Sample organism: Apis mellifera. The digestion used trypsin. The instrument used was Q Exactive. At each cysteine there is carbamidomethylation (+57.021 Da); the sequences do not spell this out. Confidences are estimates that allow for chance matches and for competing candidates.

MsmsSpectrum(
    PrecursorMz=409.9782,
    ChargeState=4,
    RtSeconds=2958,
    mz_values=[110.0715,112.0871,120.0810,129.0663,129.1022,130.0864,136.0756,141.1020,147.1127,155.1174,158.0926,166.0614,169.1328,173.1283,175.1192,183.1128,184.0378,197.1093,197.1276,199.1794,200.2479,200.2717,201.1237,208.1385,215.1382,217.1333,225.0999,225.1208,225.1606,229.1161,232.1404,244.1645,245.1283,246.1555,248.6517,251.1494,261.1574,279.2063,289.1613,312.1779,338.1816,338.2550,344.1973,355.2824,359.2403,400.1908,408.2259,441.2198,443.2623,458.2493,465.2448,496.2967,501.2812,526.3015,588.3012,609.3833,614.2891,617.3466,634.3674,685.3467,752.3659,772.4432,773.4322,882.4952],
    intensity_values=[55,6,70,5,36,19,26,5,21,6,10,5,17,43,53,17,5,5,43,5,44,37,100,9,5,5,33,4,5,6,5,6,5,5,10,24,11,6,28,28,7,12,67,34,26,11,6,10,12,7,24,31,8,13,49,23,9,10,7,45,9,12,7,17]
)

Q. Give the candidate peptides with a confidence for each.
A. LSHLGTGAQYLHLAR (0.99)

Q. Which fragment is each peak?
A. imm H 110.07; imm R-NH3 112.09; imm Y 136.08; y1-NH3 158.09; a2 173.13; y1 175.12; b2-H2O 183.11; b2 201.12; b4-H2O^2 217.13; y2 246.16; y4^2 248.65; b3 338.18; y3 359.24; y4 496.30; y5 609.38; y6 772.44

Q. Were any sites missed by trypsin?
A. None present.